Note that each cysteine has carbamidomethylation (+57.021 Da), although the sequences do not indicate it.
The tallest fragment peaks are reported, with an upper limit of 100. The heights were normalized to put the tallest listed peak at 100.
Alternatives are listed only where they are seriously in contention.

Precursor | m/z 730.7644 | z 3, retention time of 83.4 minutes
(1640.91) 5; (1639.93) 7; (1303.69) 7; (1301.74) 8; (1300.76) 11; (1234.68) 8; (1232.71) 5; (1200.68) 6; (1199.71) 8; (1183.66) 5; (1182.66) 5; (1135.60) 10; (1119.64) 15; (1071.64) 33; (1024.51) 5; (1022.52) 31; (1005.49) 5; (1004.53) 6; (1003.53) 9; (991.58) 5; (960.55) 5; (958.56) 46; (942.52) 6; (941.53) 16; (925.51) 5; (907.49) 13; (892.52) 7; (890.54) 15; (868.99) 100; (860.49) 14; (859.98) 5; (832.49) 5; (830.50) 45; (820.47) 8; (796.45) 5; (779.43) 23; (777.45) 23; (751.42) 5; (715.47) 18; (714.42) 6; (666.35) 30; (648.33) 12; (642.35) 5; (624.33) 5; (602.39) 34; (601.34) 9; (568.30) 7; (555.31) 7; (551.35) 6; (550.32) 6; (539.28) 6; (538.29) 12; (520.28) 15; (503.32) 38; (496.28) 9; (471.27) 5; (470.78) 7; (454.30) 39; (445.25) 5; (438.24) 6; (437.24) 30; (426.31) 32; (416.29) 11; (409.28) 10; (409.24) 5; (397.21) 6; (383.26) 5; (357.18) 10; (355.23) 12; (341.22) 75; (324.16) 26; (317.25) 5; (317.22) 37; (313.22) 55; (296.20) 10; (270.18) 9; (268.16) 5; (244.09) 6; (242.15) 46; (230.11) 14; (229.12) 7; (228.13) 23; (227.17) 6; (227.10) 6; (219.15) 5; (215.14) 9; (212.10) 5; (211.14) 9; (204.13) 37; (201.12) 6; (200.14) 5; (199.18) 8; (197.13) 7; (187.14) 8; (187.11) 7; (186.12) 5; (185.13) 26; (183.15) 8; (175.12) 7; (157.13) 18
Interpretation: LAGVLPPEITQLQDIVSVLGK
Estimated confidence: 99%
Modifications: none
Formula: C100H172N24O30
Calculated monoisotopic mass: 2189.2671 Da
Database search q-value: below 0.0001
Source protein: Uncharacterized protein (GPY51_12190, A0A6L9JP83)
Protein's organism: Photorhabdus laumondii
Marked peaks:
y2: 204.13
y3: 317.22
y4: 416.29
y5: 503.32
y6: 602.39
y7: 715.47
y8: 830.50
y9: 958.56
y10: 1071.64
y11: 1199.71
y12: 1300.76
y15: 1639.93
y15(2+): 820.47
y16(2+): 868.99
b2: 185.13
b3: 242.15
b4: 341.22
b5: 454.30
b8: 777.45
b9: 890.54
b10: 991.58
b11: 1119.64
y2-H2O: 186.12
y2-NH3: 187.11
y9-NH3: 941.53
y9-H2O(2+): 470.78
y9-NH3(2+): 471.27
y16-H2O(2+): 859.98
y16-NH3(2+): 860.49
a2: 157.13
a4: 313.22
a5: 426.31
internal LP-CO: 183.15
internal IT-CO: 187.14
internal IT-H2O: 197.13
internal DI-CO: 201.12
internal LP: 211.14
internal TQ-H2O: 212.10
internal IT: 215.14
internal PE: 227.10
internal AGV: 228.13
internal DI: 229.12
internal TQ: 230.11
internal QD: 244.09
internal GVL: 270.18
internal PPE: 324.16
internal LQD: 357.18
internal LPPE: 437.24
internal PPEIT: 538.29
internal PPEITQ: 666.35
internal LPPE iso1: 438.24
internal PPEIT iso1: 539.28
y9-NH3 iso1: 942.52
y12 iso1: 1301.74

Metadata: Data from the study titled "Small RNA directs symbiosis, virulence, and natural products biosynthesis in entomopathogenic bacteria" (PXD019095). The sample comes from Photorhabdus laumondii. Digestion was done with trypsin. Spectrometer: Q Exactive.